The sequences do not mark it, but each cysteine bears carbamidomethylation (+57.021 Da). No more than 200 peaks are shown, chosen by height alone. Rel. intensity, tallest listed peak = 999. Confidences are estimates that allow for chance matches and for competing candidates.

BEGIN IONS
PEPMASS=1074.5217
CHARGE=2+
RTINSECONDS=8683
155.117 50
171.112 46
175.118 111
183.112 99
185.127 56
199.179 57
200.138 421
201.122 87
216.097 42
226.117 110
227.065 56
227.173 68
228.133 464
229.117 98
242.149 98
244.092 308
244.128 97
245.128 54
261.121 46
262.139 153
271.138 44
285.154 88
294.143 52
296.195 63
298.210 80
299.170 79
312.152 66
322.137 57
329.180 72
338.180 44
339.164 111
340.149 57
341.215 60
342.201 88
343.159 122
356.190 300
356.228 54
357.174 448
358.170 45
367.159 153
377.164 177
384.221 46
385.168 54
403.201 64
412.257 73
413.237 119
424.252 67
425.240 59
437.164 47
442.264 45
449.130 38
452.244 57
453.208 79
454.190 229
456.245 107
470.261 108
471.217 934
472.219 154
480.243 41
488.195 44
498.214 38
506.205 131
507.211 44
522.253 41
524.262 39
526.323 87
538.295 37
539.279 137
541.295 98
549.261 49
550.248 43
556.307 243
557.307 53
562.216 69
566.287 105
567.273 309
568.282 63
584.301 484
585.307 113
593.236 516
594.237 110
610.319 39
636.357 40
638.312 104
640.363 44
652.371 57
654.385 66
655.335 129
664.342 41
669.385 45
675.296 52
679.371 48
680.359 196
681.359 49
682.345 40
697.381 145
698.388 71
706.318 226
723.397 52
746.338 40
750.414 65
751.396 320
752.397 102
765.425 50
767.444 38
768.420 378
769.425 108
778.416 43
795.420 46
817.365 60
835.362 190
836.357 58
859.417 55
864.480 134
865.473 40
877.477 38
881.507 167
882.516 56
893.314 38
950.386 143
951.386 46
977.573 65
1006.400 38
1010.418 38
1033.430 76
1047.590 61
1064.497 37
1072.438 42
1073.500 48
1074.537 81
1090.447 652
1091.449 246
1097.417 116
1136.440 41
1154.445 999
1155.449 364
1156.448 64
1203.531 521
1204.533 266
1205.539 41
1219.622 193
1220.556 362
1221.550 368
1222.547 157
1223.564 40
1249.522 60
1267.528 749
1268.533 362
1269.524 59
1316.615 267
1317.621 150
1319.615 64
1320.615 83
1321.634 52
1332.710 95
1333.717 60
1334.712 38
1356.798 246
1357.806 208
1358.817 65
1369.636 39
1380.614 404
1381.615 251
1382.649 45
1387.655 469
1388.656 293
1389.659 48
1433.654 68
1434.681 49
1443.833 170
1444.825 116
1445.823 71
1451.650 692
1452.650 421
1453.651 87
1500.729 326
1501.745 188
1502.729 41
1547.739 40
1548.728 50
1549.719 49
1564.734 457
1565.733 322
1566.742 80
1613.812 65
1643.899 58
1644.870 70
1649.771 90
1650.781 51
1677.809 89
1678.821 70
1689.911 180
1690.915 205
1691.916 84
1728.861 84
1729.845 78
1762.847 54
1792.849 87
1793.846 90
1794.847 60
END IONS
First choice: NLQDIIAILGM[Oxidation]DELSEDDK [99%]
Formula: C90H150N22O36S
Mass error: -0.7 ppm
Share of listed intensity explained: 70%
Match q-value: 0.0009
Neutral mass: 2147.029 Da
Fragment annotation:
int. LG	171.112
int. LS-H2O	183.112
int. IA	185.127
int. II-CO	199.179
a2	200.138
int. LS	201.122
int. QD-CO	216.097
int. II	227.173
b2	228.133
int. DI	229.117
int. LQ	242.149
int. QD	244.092
y2-H2O	244.128
y2	262.139
int. IIA	298.210
b3-H2O	338.180
b3-NH3	339.164
int. DII	342.201
b3	356.190
int. LQD	357.174
y3	377.164
int. DIIA	413.237
int. GM[Oxidation]DE	449.130
b4-H2O	453.208
b4-NH3	454.190
int. LQDI	470.261
b4	471.217
b4 13C	472.219
y4-H2O	488.195
y4	506.205
y4 13C	507.211
a5	556.307
a5 13C	557.307
b5-H2O	566.287
b5-NH3	567.273
b5-NH3 13C	568.282
b5	584.301
b5 13C	585.307
y5	593.236
y5 13C	594.237
a6	669.385
b6-H2O	679.371
b6-NH3	680.359
b6-NH3 13C	681.359
b6	697.381
b6 13C	698.388
y6	706.318
b7-H2O	750.414
b7-NH3	751.396
b7-NH3 13C	752.397
b7	768.420
b7 13C	769.425
y7	835.362
b8-NH3	864.480
b8	881.507
b8 13C	882.516
y8	950.386
y8 13C	951.386
y9-CH4SO	1033.430
y10-CH4SO	1090.447
y10-CH4SO 13C	1091.449
y9	1097.417
y10-H2O	1136.440
y10	1154.445
y10 13C	1155.449
y10 13C2	1156.448
y11-CH4SO	1203.531
y11-CH4SO 13C	1204.533
y11-CH4SO 13C2	1205.539
y11-H2O	1249.522
y11	1267.528
y11 13C	1268.533
y12-CH4SO	1316.615
y12-CH4SO 13C	1317.621
y12	1380.614
y12 13C	1381.615
y13-CH4SO	1387.655
y13-CH4SO 13C	1388.656
y13-CH4SO 13C2	1389.659
y13	1451.650
y13 13C	1452.650
y13 13C2	1453.651
y14-CH4SO	1500.729
y14-CH4SO 13C	1501.745
y14	1564.734
y14 13C	1565.733
y14 13C2	1566.742
y15-CH4SO	1613.812
y15	1677.809
y15 13C	1678.821
y16	1792.849
y16 13C	1793.846
y16 13C2	1794.847

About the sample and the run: The sample was digested using trypsin. The instrument was Q Exactive.